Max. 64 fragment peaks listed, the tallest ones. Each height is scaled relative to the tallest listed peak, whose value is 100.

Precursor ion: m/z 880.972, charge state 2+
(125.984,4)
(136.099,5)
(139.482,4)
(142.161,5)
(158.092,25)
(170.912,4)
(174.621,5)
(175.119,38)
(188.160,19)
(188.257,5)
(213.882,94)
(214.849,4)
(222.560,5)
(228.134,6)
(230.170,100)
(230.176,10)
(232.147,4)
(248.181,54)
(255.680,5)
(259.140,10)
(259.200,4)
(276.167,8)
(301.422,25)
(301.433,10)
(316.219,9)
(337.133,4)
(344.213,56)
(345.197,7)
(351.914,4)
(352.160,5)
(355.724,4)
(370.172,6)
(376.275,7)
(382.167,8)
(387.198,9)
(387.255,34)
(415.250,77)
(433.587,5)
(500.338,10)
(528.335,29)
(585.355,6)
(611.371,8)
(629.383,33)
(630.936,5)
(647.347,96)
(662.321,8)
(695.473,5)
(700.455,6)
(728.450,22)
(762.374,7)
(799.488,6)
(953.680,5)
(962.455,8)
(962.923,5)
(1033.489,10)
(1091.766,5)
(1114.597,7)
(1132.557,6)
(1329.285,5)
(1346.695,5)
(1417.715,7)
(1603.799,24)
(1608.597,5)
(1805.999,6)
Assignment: (+229.16)-NALTVAAEDSGVQTR (99%)
Monoisotopic mass: 1759.9267 Da | Share of listed intensity explained: 61% | Protein: Supervillin (Svil, Q8K4L3) | Organism: Mus musculus | Neutral mass: 1759.929 Da | Residues whose order the peaks leave open: A7-E8, S10-Q13
Ion assignments: {"175.119": "y1", "276.167": "y2", "647.347": "y6", "762.374": "y7", "962.455": "y9", "1033.489": "y10", "1132.557": "y11", "1346.695": "y13", "344.213": "b1", "415.250": "b2", "528.335": "b3", "629.383": "b4", "728.450": "b5", "799.488": "b6", "1114.597": "b9", "158.092": "y1-NH3", "259.140": "y2-NH3", "387.198": "y3-NH3", "611.371": "b4-H2O", "316.219": "a1", "387.255": "a2", "500.338": "a3", "700.455": "a5", "228.134": "int. VQ", "230.170": "intact tag"}

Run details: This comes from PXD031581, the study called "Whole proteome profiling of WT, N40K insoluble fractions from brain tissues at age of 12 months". The specimen is from Mus musculus. The sample: run type: fraction series; material: hippocampus; time: 12 months of age; extract: RIPA-insoluble fraction (8 M urea, 2% SDS); tmt mix: wild type and N40K transgenic; fraction: 34. Proteolysis was carried out with trypsin. Peptides were fragmented with HCD and the spectra were recorded on Q Exactive HF.